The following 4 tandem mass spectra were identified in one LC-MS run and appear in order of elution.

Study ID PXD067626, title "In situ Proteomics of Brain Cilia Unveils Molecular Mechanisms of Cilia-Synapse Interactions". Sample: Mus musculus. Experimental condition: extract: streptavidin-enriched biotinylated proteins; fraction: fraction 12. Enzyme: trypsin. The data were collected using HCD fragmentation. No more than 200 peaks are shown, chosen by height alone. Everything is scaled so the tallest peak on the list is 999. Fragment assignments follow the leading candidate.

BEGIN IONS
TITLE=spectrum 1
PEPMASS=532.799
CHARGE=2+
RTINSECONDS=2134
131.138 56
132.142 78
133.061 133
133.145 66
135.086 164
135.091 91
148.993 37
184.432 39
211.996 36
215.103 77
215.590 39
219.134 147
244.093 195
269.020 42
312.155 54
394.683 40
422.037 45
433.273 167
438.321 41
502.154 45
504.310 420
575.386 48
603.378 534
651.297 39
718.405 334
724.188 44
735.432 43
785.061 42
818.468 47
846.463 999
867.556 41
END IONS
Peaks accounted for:
219.134: y2
433.273: b1
504.310: b2
603.378: b3
718.405: b4
846.463: b5
575.386: a3
818.468: a5
215.103: int(VD)
244.093: int(DQ)
131.138: reporter ion
132.142: reporter ion
133.145: reporter ion
Ranked matches:
1. (+304.21)-QAVDQIS - highly likely
Matched intensity: 76% | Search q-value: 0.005 | Species: Mus musculus

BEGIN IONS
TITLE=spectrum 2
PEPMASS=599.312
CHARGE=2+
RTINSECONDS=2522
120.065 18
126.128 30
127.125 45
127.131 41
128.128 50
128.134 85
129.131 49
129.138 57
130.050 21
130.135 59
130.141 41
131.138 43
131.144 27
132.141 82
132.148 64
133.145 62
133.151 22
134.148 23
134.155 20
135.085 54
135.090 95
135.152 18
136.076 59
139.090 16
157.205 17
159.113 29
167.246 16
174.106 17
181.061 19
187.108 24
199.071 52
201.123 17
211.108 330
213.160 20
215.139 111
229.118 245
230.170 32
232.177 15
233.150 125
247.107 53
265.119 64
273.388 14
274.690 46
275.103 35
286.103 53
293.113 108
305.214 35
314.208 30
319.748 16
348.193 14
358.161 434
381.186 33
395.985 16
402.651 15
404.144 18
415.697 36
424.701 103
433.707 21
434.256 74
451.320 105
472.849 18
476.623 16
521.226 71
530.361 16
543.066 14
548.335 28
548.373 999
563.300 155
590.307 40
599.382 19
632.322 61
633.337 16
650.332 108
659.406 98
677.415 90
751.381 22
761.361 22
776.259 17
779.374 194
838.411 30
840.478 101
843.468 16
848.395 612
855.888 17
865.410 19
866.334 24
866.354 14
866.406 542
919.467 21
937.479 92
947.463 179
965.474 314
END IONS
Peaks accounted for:
120.065: y1
233.150: y2
434.256: b1
563.300: b2
650.332: b3
779.374: b4
866.406: b5
965.474: b6
215.139: y2-H2O
314.208: y3-H2O
632.322: b3-H2O
761.361: b4-H2O
848.395: b5-H2O
947.463: b6-H2O
751.381: a4
838.411: a5
937.479: a6
590.307: prec-H2O(2+)
159.113: int(SV-CO)
187.108: int(SV)
213.160: int(VL)
305.214: tag ion
126.128: reporter ion
127.125: reporter ion
127.131: reporter ion
128.128: reporter ion
128.134: reporter ion
129.131: reporter ion
129.138: reporter ion
130.135: reporter ion
130.141: reporter ion
131.138: reporter ion
131.144: reporter ion
132.141: reporter ion
132.148: reporter ion
133.145: reporter ion
133.151: reporter ion
134.148: reporter ion
134.155: reporter ion
135.152: reporter ion
Ranked matches:
1. (+304.21)-EESESVLT - almost certain
Matched intensity: 49% | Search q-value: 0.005

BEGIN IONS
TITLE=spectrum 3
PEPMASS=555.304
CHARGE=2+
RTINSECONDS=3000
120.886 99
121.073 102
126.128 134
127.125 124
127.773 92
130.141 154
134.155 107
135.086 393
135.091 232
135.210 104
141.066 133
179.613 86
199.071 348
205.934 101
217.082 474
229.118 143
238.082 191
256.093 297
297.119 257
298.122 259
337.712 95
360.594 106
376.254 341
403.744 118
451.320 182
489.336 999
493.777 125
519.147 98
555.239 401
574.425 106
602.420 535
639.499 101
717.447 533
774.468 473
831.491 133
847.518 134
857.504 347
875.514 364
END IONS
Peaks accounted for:
376.254: b1
489.336: b2
602.420: b3
717.447: b4
774.468: b5
875.514: b6
217.082: y2-H2O
857.504: b6-H2O
574.425: a3
847.518: a6
229.118: int(ID)
126.128: reporter ion
127.125: reporter ion
130.141: reporter ion
134.155: reporter ion
Ranked matches:
1. (+304.21)-AIIDGTES - almost certain
Matched intensity: 55% | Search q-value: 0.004 | Species: Mus musculus

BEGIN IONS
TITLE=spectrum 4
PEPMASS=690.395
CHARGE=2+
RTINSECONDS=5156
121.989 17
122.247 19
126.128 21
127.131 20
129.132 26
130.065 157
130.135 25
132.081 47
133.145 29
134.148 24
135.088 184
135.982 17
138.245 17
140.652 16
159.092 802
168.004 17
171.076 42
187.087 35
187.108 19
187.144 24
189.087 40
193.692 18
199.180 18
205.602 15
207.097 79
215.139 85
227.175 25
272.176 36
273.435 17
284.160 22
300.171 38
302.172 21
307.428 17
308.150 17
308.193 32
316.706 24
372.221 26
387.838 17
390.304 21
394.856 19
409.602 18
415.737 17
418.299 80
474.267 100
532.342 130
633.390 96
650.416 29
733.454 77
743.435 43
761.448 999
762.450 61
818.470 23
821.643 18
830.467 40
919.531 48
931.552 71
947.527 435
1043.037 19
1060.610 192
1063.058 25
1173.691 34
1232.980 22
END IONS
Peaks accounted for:
207.097: y2
418.299: b1
532.342: b2
633.390: b3
761.448: b4
947.527: b5
1060.610: b6
1173.691: b7
189.087: y2-H2O
302.172: y3-H2O
743.435: b4-H2O
390.304: a1
733.454: a4
919.531: a5
187.144: int(LT-CO)
199.180: int(LL-CO)
215.139: int(LT)
227.175: int(LL)
272.176: int(WL-CO)
300.171: int(WL)
159.092: imm(W)
126.128: reporter ion
127.131: reporter ion
129.132: reporter ion
130.135: reporter ion
133.145: reporter ion
134.148: reporter ion
762.450: b4+i
Ranked matches:
1. (+304.21)-INTQWLLTS - almost certain
Matched intensity: 75% | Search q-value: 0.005 | Species: Streptomyces avidinii